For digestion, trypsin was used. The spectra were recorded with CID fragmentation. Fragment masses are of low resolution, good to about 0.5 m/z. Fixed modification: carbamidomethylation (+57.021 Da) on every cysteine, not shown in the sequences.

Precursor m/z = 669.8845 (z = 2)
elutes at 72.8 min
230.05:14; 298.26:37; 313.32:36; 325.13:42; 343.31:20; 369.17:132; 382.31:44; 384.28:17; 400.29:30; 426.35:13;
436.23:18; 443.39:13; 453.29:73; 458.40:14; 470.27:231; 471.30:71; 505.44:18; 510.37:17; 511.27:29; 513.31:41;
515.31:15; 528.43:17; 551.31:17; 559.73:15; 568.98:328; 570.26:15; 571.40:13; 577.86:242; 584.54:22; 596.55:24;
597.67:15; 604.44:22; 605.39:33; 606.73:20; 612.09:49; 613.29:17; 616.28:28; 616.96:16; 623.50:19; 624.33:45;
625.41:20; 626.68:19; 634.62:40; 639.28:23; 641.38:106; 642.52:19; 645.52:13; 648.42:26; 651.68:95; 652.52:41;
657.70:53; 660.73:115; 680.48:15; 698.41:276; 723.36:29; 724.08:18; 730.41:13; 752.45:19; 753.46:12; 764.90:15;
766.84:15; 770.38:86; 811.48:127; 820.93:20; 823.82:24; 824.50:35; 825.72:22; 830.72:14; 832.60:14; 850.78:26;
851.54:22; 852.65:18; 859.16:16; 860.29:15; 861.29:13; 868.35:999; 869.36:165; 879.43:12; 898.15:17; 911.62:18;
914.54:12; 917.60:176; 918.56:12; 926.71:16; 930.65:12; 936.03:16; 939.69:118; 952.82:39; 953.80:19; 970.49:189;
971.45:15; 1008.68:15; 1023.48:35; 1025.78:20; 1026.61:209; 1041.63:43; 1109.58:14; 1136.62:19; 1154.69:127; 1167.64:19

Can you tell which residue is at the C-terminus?
Arginine (R)

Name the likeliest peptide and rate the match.
ALQSAGLEVTAIR(+10)
Confidence: confident

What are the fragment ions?
298.26 y2, 313.32 b3, 369.17 y3, 382.31 b4-H2O, 400.29 b4, 470.27 y4, 511.27 b6-NH3, 568.98 y11-H2O(2+) or y5, 577.86 y11(2+), 624.33 b7-NH3, 625.41 b7-NH3 13C, 634.62 y12(2+), 641.38 b7, 642.52 b7 13C, 660.73 prec-H2O(2+), 698.41 y6, 770.38 b8, 811.48 y7, 868.35 y8, 939.69 y9, 970.49 b10, 971.45 b10 13C, 1023.48 b11-H2O, 1026.61 y10, 1041.63 b11, 1154.69 y11 or b12

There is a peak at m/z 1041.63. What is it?
That peak, m/z 1041.63, is b11: the first 11 residues (ALQSAGLEVTA), charge 1+.

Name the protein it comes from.
Small ribosomal subunit protein uS11 (rpsK, A6QJ67), residues 99 to 111.

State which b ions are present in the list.
b3, b4, b7, b8, b10 and b11.

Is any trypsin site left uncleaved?
Zero.